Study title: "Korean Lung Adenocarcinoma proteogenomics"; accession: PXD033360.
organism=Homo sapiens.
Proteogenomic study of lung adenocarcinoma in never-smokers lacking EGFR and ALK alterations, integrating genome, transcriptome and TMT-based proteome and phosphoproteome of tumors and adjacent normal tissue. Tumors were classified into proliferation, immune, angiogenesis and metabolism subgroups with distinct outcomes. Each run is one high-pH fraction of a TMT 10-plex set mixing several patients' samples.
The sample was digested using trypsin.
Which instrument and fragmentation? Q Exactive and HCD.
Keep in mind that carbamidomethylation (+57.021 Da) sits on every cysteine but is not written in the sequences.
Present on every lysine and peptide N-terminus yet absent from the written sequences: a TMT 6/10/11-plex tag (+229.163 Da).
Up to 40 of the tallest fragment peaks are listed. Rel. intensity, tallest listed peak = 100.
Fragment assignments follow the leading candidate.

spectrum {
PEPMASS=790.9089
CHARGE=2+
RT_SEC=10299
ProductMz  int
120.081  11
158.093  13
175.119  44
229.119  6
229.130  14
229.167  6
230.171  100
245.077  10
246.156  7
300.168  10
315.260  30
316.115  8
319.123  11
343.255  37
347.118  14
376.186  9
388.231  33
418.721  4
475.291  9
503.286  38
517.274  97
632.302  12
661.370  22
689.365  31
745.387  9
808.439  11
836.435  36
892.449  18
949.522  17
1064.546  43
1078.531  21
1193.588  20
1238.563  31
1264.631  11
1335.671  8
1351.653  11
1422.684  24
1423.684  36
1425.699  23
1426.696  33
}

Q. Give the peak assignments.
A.
- 175.119: y1 +R
- 246.156: y2 +A
- 388.231: y4 +AA
- 517.274: y5 +E
- 632.302: y6 +D
- 745.387: y7 +L
- 892.449: y8 +F
- 1078.531: y9 +W
- 1238.563: y10 +C
- 343.255: b1 +L
- 503.286: b2 +C
- 689.365: b3 +W
- 836.435: b4 +F
- 949.522: b5 +L
- 1064.546: b6 +D
- 1193.588: b7 +E
- 1264.631: b8 +A
- 1335.671: b9 +A
- 158.093: y1-17
- 229.130: y2-17
- 300.168: y3-17
- 315.260: a1
- 475.291: a2
- 661.370: a3
- 808.439: a4
- 229.119: internal LD
- 245.077: internal DE
- 316.115: internal DEA
- 319.123: internal CW-28
- 347.118: internal CW
- 376.186: internal FLD
- 120.081: imm F
- 230.171: tag ion

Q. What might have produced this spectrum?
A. LCWFLDEAAAR 99%

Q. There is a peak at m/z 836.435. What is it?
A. That's b4 at m/z 836.435, in other words the first 4 residues (LCWF), charge 1+.